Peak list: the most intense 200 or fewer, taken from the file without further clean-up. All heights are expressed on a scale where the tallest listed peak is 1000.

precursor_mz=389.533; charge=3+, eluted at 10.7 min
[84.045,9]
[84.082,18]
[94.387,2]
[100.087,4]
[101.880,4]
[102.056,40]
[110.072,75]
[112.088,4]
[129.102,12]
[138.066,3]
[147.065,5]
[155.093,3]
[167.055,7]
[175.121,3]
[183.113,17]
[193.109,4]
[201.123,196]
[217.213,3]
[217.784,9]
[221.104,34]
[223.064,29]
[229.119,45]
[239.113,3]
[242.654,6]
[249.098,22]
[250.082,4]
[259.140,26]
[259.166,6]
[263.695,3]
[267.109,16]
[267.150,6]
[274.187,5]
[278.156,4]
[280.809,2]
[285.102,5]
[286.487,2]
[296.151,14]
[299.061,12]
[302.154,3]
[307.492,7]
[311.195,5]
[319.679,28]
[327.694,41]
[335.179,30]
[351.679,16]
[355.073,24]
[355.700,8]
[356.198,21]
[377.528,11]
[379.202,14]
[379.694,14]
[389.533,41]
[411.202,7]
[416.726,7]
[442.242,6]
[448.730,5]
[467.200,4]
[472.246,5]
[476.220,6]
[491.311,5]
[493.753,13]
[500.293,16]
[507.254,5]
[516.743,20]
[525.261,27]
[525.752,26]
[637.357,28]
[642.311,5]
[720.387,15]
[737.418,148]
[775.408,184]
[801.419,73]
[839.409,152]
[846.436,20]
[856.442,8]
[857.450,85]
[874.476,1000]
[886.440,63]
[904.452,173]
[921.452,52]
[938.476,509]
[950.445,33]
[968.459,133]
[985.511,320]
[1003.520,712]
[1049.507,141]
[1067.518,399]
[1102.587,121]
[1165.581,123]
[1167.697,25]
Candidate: VEHM(+15.99)HSRRV - 99%
Theoretical neutral mass: 1165.5775 Da | Share of listed intensity explained: 70% | Backbone bonds with an ion: 7 of 8 | From protein: Serine/threonine-protein kinase Nek6 (NEK6, Q9HC98) | Protein's organism: Homo sapiens | Order not fixed by the main ion series: S6-R7
Interpreted peaks:
mz,ion
84.045,Imm-E-H2O
102.056,Imm-E
110.072,Imm-H
112.088,Imm-R-NH3
201.123,a2
229.119,b2
259.166,y4(2+)
274.187,y2
327.694,y5(2+)
389.533,precursor(3+)
500.293,y4-NH3
516.743,b8-NH3(2+)
525.261,b8(2+)
525.752,y8-NH3(2+)
637.357,y5-NH3
737.418,y6-CH4SO
801.419,y6
874.476,y7-CH4SO
921.452,y7-NH3
938.476,y7
985.511,b8-CH4SO
1003.520,y8-CH4SO
1049.507,b8
1067.518,y8

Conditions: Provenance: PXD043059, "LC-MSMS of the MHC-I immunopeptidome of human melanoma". The sample was obtained from Homo sapiens. The sample: extract: MHC class I immunoprecipitated peptides. Proteolytic digestion was not part of the sample preparation. Instrument: orbitrap.